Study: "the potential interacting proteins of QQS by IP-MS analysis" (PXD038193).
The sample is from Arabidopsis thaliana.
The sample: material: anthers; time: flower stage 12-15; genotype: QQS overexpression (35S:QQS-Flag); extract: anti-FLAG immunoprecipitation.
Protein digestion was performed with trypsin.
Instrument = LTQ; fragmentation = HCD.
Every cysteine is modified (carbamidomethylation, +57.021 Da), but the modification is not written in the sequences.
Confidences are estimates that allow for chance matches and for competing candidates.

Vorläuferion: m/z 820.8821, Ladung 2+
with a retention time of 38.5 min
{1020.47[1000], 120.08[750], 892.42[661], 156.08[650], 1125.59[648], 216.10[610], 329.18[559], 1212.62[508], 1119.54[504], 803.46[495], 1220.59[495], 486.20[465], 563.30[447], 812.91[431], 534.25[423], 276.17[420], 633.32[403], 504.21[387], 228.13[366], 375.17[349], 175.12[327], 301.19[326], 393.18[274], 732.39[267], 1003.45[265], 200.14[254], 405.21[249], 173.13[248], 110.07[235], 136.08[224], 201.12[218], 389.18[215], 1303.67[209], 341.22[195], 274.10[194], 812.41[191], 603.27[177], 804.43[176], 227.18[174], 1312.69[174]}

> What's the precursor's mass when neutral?
Neutral mass: 1639.750 Da; formula: (m/z − 1.00728) × 2.

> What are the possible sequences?
ESGFTVQCVVEETR (confidence 0.99)

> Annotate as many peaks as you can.
m/z 175.12: y1
m/z 276.17: y2
m/z 405.21: y3
m/z 534.25: y4
m/z 633.32: y5
m/z 732.39: y6
m/z 892.42: y7
m/z 1020.47: y8
m/z 1119.54: y9
m/z 1220.59: y10
m/z 274.10: b3
m/z 1003.45: y8-NH3
m/z 504.21: b5-H2O
m/z 603.27: b6-H2O
m/z 173.13: int(TV-CO)
m/z 200.14: int(VQ-CO)
m/z 201.12: int(TV)
m/z 228.13: int(VQ)
m/z 329.18: int(TVQ)
m/z 393.18: int(SGFT)
m/z 120.08: imm. F